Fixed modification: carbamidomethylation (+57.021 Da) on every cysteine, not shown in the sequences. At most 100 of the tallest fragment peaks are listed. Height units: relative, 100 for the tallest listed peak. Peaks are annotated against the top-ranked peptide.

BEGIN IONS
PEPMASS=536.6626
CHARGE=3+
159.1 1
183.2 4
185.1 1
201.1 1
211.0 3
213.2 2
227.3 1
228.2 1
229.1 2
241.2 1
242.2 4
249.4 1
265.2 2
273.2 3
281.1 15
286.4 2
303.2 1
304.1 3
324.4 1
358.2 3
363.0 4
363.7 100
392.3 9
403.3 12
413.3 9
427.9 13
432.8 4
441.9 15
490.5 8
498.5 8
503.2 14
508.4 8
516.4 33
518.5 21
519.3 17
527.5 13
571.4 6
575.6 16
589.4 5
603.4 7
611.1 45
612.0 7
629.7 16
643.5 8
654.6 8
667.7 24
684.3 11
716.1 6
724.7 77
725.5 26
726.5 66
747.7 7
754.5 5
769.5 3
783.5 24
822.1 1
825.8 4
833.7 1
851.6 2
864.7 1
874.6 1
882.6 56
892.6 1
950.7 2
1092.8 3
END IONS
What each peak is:
  304.1 y_2 +ER
  403.3 y_3 +V
  516.4 y_4 +I
  726.5 y_6 +PI
  363.7 y_6^2
  413.3 y_7^2 +V
  527.5 y_9^2 +VE
  684.3 y_12^2 +LAE
  242.2 b_2 +LK
  654.6 b_6
  783.5 b_7 +E
  392.3 b_7^2
  882.6 b_8 +V
  441.9 b_8^2
  490.5 b_9^2 +P
  1092.8 b_10 +I
  518.5 y_9-H2O^2
  432.8 b_8-H2O^2
Possible peptides: {"LKLAEVEVPIIVER": "almost certain"}
Modifications: none
Error: +0.1 ppm
Intensity explained: 51%
Cleavages seen: 9 of 13
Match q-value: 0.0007
Source protein: Lipid II isoglutaminyl synthase (glutamine-hydrolyzing) subunit MurT (murT, A0A0H3JUU7)
Location: 383-396
Species: Staphylococcus aureus

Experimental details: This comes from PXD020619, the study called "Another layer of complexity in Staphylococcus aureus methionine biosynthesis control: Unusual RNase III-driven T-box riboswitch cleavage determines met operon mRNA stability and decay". This sample is of Staphylococcus aureus subsp. aureus str. Newman origin. Conditions of this sample: strain: Newman; material: cells; medium: chemically defined medium without methionine; treatment: methionine addition after methionine deprivation; dose: 10 mM methionine. Enzyme: trypsin. MS2 resolution: low (0.5 m/z tolerance).